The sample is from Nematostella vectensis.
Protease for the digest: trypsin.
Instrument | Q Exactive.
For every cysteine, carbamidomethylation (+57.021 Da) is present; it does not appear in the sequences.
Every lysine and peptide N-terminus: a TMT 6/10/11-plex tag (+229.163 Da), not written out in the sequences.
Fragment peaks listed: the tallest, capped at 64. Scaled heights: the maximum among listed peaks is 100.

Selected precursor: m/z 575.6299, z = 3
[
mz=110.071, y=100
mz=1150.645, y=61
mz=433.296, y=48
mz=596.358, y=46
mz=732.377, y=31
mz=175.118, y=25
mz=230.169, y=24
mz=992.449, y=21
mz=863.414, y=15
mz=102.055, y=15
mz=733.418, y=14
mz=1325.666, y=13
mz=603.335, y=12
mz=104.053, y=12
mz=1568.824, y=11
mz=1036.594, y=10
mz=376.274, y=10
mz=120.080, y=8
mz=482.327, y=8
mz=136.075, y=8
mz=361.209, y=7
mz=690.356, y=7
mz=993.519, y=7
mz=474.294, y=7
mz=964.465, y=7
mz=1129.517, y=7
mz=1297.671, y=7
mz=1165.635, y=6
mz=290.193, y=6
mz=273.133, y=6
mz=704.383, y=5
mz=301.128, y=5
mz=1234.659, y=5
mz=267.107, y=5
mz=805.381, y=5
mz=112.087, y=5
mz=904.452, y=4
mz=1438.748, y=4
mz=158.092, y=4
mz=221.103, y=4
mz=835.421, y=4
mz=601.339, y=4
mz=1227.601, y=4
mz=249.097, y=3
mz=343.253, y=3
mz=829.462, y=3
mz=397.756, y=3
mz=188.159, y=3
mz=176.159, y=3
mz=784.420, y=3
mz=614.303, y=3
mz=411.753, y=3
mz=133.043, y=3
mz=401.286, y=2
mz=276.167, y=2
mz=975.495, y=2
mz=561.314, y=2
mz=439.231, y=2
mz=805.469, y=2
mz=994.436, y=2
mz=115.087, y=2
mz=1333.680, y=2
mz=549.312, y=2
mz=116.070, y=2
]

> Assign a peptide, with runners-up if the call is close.
1. MIEEMEHYGK 0.99

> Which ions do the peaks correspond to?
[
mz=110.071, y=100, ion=immonium H
mz=1150.645, y=61, ion=?
mz=433.296, y=48, ion=y2
mz=596.358, y=46, ion=y3
mz=732.377, y=31, ion=b4
mz=175.118, y=25, ion=?
mz=230.169, y=24, ion=cleaved tag
mz=992.449, y=21, ion=?
mz=863.414, y=15, ion=b5
mz=102.055, y=15, ion=immonium E
mz=733.418, y=14, ion=y4
mz=1325.666, y=13, ion=?
mz=603.335, y=12, ion=b3
mz=104.053, y=12, ion=immonium M
mz=1568.824, y=11, ion=?
mz=1036.594, y=10, ion=?
mz=376.274, y=10, ion=y1
mz=120.080, y=8, ion=?
mz=482.327, y=8, ion=?
mz=136.075, y=8, ion=immonium Y
mz=361.209, y=7, ion=b1
mz=690.356, y=7, ion=?
mz=993.519, y=7, ion=?
mz=474.294, y=7, ion=b2
mz=964.465, y=7, ion=?
mz=1129.517, y=7, ion=b7
mz=1297.671, y=7, ion=?
mz=1165.635, y=6, ion=?
mz=290.193, y=6, ion=?
mz=273.133, y=6, ion=int HY-CO
mz=704.383, y=5, ion=a4
mz=301.128, y=5, ion=int HY
mz=1234.659, y=5, ion=?
mz=267.107, y=5, ion=int EH
mz=805.381, y=5, ion=?
mz=112.087, y=5, ion=?
mz=904.452, y=4, ion=?
mz=1438.748, y=4, ion=?
mz=158.092, y=4, ion=?
mz=221.103, y=4, ion=?
mz=835.421, y=4, ion=a5
mz=601.339, y=4, ion=?
mz=1227.601, y=4, ion=?
mz=249.097, y=3, ion=int EH-H2O
mz=343.253, y=3, ion=?
mz=829.462, y=3, ion=?
mz=397.756, y=3, ion=?
mz=188.159, y=3, ion=?
mz=176.159, y=3, ion=?
mz=784.420, y=3, ion=?
mz=614.303, y=3, ion=?
mz=411.753, y=3, ion=?
mz=133.043, y=3, ion=?
mz=401.286, y=2, ion=?
mz=276.167, y=2, ion=?
mz=975.495, y=2, ion=y6-H2O
mz=561.314, y=2, ion=?
mz=439.231, y=2, ion=?
mz=805.469, y=2, ion=?
mz=994.436, y=2, ion=?
mz=115.087, y=2, ion=?
mz=1333.680, y=2, ion=?
mz=549.312, y=2, ion=?
mz=116.070, y=2, ion=?
]

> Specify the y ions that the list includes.
y1, y2, y3 and y4.

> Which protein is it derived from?
Fe2OG dioxygenase domain-containing protein (NEMVEDRAFT_v1g234891, A7S477), residues 569 to 578.

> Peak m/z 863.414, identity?
m/z 863.414, ion b5, the first 5 residues (MIEEM), charge 1+.